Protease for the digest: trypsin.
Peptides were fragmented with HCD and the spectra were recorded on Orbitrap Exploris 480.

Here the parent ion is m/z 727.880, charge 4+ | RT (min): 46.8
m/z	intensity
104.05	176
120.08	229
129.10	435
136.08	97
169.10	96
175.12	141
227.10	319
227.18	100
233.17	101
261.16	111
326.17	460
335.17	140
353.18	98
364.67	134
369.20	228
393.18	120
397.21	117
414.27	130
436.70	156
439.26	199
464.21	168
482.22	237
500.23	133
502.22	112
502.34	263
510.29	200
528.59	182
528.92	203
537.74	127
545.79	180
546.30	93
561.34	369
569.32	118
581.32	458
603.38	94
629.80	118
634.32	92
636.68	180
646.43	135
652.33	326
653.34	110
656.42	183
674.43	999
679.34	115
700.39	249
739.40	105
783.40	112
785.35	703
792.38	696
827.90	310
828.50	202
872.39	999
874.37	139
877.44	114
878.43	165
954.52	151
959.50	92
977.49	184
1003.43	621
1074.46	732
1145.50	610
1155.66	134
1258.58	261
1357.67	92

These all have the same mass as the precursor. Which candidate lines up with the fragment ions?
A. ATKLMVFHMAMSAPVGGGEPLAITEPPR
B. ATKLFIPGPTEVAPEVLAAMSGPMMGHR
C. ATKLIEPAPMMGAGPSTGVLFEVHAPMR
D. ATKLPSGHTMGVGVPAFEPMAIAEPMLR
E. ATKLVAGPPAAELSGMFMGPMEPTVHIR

Answer B: ATKLFIPGPTEVAPEVLAAMSGPMMGHR.

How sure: 0.99
Peak annotations: b6 674.43; y8 872.39; y10 1074.46; y7 785.35; y15 2+ 792.38; y9 1003.43; y11 1145.50; PEV internal 326.17; b5 561.34; PE internal 227.10; y16 2+ 827.90; KLFI internal 502.34; y12 1258.58; PGPTE internal 482.22; imm. F 120.08; y3 369.20; b8 828.50; PEVLA internal 510.29; PEVL internal 439.26; b6-H2O 656.42; y15 3+ 528.59; imm. M 104.05; y8 2+ 436.70; y1 175.12; b11 1155.66; y6 2+ 364.67; y4 500.23; b4 414.27; y10 2+ 537.74; y7 2+ 393.18; b11-H2O 2+ 569.32; y12 2+ 629.80; EVAP internal 397.21; y13 2+ 679.34; y17 2+ 877.44; y9 2+ 502.22; y23 3+ 783.40; LF internal 261.16; LF-CO internal 233.17; PGPT internal 353.18; AP internal 169.10; y13 1357.67